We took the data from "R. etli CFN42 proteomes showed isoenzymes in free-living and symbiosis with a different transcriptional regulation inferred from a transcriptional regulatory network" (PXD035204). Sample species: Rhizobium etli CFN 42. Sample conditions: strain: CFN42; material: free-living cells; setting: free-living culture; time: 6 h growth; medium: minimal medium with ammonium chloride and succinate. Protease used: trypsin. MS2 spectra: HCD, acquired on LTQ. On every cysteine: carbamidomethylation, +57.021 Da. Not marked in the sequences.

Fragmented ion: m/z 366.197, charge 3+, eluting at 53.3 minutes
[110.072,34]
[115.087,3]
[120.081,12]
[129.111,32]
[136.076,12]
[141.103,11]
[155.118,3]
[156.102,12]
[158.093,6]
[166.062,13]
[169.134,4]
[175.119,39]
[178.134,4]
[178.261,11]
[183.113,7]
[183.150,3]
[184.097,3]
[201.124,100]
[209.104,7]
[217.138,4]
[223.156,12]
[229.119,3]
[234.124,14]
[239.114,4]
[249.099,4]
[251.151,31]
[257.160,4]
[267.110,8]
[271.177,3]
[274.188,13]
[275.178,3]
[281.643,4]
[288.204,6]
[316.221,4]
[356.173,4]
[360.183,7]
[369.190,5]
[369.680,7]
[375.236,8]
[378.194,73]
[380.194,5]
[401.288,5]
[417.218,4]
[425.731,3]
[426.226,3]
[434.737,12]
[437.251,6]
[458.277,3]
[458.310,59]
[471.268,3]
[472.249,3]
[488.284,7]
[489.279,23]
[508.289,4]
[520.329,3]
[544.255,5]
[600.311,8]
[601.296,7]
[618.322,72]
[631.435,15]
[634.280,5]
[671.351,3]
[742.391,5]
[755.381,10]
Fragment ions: 175.12 -> y1 +R, 274.19 -> y2 +V, 375.24 -> y3 +T, 489.28 -> y4 +N, 618.32 -> y5 +E, 755.38 -> y6 +H, 378.19 -> y6^2, 434.74 -> y7^2 +L, 229.12 -> b2 +DI, 158.09 -> y1-NH3, 257.16 -> y2-NH3, 471.27 -> y4-H2O, 472.25 -> y4-NH3, 600.31 -> y5-H2O, 601.30 -> y5-NH3, 369.19 -> y6-H2O^2, 369.68 -> y6-NH3^2, 425.73 -> y7-H2O^2, 426.23 -> y7-NH3^2, 201.12 -> a2, 223.16 -> int LH-CO, 239.11 -> int HE-CO, 249.10 -> int HE-H2O, 251.15 -> int LH, 267.11 -> int HE, 380.19 -> int LHE, 110.07 -> Imm-H
Potential peptides:
#1 DILHENTVR | high
Mods: none; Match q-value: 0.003; Source protein: Hypothetical conserved protein (RHE_CH01830, Q2K963); Taxon: Rhizobium etli; Precursor neutral mass: 1095.569 Da; Residues the ladder does not order: D1-I2